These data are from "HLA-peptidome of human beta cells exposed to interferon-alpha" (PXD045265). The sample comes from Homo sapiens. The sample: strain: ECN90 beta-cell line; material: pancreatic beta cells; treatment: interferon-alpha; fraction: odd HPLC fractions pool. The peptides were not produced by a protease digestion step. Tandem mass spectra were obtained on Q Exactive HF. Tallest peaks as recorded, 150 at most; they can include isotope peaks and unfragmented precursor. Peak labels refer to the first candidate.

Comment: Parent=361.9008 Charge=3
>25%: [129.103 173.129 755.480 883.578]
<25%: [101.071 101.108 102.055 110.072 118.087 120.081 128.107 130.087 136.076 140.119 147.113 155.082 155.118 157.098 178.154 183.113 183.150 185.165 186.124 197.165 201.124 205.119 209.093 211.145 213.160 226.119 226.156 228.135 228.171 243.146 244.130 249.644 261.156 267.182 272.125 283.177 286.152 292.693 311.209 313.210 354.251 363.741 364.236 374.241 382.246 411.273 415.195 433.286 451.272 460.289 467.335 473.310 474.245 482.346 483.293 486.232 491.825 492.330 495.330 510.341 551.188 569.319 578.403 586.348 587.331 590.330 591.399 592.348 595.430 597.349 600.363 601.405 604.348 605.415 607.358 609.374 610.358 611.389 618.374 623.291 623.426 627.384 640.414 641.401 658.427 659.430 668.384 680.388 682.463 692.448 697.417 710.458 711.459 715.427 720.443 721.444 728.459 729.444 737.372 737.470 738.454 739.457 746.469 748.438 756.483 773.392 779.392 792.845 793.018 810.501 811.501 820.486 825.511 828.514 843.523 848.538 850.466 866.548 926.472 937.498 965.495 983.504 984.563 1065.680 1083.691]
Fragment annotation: imm. K at 101.108; y(1)-H2O at 129.103; y(1)-NH3 at 130.087; y(1) at 147.113; internal PG at 155.082; a(2) at 173.129; b(2)-H2O at 183.113; internal VI-CO at 185.165; internal GK at 186.124; b(2) at 201.124; internal VI at 213.160; internal KP at 226.156; internal IN at 228.135; internal VK at 228.171; y(2)-H2O at 243.146; y(2)-NH3 at 244.130; y(2) at 261.156; internal KPG at 283.177; y(5)-NH3++ at 292.693; b(3)-H2O at 311.209; y(3) at 374.241; internal VKPG at 382.246; internal KPGK at 411.273; b(9)-H2O++ at 460.289; y(4) at 473.310; b(5) at 483.293; y(9)++ at 491.825; internal PGKVI at 495.330; y(5) at 601.405; internal PGKVIN at 609.374; b(6) at 611.389; y(6)-NH3 at 641.401; y(6) at 658.427; y(6) 13C at 659.430; a(7) at 682.463; b(7)-H2O at 692.448; b(7) at 710.458; b(7) 13C at 711.459; y(7)-NH3 at 738.454; y(7)-NH3 13C at 739.457; y(7) at 755.480; y(7) 13C at 756.483; y(8)-NH3 at 866.548; y(8) at 883.578; p at 1083.691
Putative peptide: TVKPGKVINK, probability 99%
Chemical formula: C49H90N14O13 | Precursor mass error: -0.6 ppm | Bonds covered: 9 of 9 | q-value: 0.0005 | Measured neutral mass: 1082.681 Da
Looks chimeric with: REEAHRVSV (3+), giving y(1) at 118.087; y(2) at 205.119; b(2) at 286.152; b(3) at 415.195; b(4) at 486.232; y(5) at 597.349; b(5) at 623.291; y(6) at 668.384; b(6) at 779.392; y(8) at 926.472; b(8) at 965.495